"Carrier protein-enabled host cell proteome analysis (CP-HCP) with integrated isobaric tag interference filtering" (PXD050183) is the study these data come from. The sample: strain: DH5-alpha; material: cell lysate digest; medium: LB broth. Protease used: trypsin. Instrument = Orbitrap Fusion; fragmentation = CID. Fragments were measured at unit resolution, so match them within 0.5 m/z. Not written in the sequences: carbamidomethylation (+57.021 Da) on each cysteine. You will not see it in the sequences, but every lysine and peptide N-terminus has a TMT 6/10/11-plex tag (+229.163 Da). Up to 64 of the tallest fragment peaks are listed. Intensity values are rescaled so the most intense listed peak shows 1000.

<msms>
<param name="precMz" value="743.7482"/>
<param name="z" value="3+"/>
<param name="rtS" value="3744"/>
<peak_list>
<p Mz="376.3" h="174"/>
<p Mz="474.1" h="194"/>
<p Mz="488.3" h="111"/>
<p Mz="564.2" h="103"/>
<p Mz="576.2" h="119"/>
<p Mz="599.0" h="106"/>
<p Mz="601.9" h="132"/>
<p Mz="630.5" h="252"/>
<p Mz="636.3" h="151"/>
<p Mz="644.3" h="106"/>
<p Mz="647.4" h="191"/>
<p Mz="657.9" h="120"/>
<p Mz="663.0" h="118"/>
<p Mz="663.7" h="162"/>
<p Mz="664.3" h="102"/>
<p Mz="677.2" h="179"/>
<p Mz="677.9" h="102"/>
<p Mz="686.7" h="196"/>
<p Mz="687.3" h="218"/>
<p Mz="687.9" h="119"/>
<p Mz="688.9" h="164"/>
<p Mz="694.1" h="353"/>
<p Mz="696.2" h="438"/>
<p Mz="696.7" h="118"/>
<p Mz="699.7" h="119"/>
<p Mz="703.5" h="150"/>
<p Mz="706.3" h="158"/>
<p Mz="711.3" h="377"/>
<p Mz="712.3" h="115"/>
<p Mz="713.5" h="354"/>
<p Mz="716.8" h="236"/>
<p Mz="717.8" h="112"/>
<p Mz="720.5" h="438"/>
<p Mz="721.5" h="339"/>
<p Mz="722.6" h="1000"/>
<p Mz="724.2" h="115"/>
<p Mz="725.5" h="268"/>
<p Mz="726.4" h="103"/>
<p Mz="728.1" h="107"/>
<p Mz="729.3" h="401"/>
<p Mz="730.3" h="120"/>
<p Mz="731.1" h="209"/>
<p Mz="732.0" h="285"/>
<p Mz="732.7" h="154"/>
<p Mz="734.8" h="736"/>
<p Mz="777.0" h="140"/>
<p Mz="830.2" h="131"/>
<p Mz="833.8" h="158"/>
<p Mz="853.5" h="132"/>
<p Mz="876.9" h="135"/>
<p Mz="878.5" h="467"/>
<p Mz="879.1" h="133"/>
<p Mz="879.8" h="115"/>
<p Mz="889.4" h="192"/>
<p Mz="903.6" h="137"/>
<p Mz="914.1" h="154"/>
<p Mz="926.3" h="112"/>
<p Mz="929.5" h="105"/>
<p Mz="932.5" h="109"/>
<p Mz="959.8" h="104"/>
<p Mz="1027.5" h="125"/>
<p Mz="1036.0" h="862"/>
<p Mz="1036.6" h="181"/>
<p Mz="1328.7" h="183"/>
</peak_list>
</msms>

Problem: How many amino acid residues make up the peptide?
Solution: The peptide is 15 residues long.

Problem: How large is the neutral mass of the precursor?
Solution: 2228.223 Da; that is (m/z − 1.00728) times 3.

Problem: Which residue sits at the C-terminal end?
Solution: Lysine (K)

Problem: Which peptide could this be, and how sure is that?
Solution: EDFAAYRDELIISTK - secure

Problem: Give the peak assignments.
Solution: y1 at 376.3; b2 at 474.1; y3 at 564.2; b8^2 at 599.0; b9^2 at 663.7; y4 at 677.2; b10-H2O^2 at 711.3; b10^2 at 720.5; b11^2 at 777.0; b12^2 at 833.8; b13^2 at 876.9; y13^2 at 878.5; y6 at 903.6; b6 at 926.3